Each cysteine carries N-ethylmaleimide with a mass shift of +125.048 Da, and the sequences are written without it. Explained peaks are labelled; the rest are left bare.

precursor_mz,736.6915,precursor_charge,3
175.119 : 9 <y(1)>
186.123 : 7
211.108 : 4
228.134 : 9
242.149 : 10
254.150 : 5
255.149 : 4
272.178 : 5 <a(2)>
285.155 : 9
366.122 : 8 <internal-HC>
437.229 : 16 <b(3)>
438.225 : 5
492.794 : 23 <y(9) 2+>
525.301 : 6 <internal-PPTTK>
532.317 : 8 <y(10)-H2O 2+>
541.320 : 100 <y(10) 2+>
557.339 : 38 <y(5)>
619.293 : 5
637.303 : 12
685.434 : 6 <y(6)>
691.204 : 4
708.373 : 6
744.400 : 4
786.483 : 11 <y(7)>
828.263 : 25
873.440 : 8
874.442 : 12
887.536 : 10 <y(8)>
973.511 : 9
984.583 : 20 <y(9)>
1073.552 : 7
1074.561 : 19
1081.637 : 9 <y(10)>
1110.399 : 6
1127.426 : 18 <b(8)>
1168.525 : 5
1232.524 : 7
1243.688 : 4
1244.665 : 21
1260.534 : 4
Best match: WLHCMTDDPPTTKPLTAR, high
Mods: only the fixed ones
Error: +1.1 ppm
Intensity explained: 58%
Bonds covered: 8 of 17
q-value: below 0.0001
Precursor neutral mass: 2207.053 Da
Looks chimeric with: VQGLTVEQAEAVAR, 2+, precursor 735.90. Ions: b(2) 228.134, b(3) 285.155, y(7) 744.400, y(8) 873.440, y(10) 1073.552

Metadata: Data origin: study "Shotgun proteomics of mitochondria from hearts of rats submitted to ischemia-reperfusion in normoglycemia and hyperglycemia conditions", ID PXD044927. Sample: Rattus norvegicus. Sample conditions: material: cardiac mitochondria; treatment: ex vivo ischemia-reperfusion; medium: hyperglycemic Krebs-Henseleit buffer. Proteins were digested with trypsin. The measurements were made on Q Exactive HF.